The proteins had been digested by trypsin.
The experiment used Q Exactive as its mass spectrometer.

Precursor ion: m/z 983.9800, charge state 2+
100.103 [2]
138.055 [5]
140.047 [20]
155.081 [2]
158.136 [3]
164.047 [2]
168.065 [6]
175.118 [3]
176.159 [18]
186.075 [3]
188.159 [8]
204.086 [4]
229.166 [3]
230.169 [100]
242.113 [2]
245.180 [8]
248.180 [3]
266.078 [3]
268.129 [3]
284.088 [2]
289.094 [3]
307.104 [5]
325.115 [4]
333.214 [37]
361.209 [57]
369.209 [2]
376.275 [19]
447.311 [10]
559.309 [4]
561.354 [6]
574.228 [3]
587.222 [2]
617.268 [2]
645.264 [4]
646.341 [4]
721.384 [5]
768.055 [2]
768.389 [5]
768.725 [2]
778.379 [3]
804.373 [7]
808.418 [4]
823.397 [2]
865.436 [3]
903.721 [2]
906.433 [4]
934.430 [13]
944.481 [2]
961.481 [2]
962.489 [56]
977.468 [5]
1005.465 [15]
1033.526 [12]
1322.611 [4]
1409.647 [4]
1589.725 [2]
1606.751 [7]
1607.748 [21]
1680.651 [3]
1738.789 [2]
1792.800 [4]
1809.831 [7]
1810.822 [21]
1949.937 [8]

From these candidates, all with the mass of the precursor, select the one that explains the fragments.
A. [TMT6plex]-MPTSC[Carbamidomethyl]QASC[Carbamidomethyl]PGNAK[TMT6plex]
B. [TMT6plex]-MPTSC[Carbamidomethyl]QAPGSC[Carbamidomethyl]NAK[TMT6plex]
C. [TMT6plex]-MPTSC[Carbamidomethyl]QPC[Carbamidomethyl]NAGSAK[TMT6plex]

Candidate B, [TMT6plex]-MPTSC[Carbamidomethyl]QAPGSC[Carbamidomethyl]NAK[TMT6plex]. Count the b and y ions that match: 11 for A, 14 for B and 8 for C.

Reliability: very strong, 99%
Peaks accounted for: 376.275 y1; 447.311 y2; 561.354 y3; 721.384 y4; 808.418 y5; 865.436 y6; 962.489 y7; 1033.526 y8; 1606.751 y13; 361.209 b1; 559.309 b3; 646.341 b4; 934.430 b6; 1005.465 b7; 944.481 y7-H2O; 1589.725 y13-NH3; 333.214 a1; 906.433 a6; 977.468 a7; 155.081 internal PG; 242.113 internal PGS; 289.094 internal C[Carbamidomethyl]Q; 574.228 internal PTSC[Carbamidomethyl]Q; 587.222 internal PGSC[Carbamidomethyl]NA; 645.264 internal PTSC[Carbamidomethyl]QA; 230.169 whole tag